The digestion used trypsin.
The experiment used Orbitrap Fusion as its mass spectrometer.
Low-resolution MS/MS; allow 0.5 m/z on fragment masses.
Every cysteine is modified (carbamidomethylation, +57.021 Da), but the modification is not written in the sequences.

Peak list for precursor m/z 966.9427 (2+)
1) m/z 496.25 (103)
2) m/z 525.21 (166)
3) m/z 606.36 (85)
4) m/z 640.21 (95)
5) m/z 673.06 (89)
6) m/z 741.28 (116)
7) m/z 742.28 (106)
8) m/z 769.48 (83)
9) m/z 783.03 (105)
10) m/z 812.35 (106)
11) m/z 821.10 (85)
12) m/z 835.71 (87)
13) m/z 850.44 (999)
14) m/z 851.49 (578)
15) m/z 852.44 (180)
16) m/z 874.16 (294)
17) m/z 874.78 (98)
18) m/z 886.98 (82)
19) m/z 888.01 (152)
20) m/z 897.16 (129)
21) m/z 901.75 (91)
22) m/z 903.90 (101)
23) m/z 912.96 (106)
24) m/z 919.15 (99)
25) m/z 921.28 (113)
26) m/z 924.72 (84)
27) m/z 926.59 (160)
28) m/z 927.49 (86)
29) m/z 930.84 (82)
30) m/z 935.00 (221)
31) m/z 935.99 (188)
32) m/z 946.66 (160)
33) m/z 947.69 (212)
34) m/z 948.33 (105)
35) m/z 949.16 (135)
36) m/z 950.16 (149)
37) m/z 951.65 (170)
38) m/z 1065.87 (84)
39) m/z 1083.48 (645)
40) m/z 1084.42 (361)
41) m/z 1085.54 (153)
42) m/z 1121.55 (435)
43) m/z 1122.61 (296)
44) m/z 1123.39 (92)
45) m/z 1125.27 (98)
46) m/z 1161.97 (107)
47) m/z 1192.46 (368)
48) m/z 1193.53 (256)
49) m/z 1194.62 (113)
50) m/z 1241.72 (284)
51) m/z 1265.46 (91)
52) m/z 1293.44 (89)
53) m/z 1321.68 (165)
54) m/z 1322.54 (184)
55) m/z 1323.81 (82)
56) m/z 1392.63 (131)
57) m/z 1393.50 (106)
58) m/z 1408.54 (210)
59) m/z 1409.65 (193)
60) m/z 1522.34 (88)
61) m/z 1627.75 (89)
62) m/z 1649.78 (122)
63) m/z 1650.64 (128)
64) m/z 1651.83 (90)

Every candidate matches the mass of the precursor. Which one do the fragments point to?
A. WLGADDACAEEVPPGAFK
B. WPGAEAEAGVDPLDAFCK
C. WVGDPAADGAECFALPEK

Selected: B, WPGAEAEAGVDPLDAFCK.

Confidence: confident, 99%
Labelled peaks: 850.44 = y7+, 1083.48 = b11+, 851.49 = y7+ 13C, 1121.55 = y10+, 1192.46 = y11+, 1084.42 = b11+ 13C, 1122.61 = y10+ 13C, 874.16 = y17++, 1193.53 = y11+ 13C, 1408.54 = b14+, 1409.65 = b14+ 13C, 525.21 = y4+, 1321.68 = y12+, 1392.63 = y13+, 1650.64 = y16+ 13C, 1649.78 = y16+, 741.28 = b7+, 1393.50 = y13+ 13C, 812.35 = b8+, 640.21 = y5+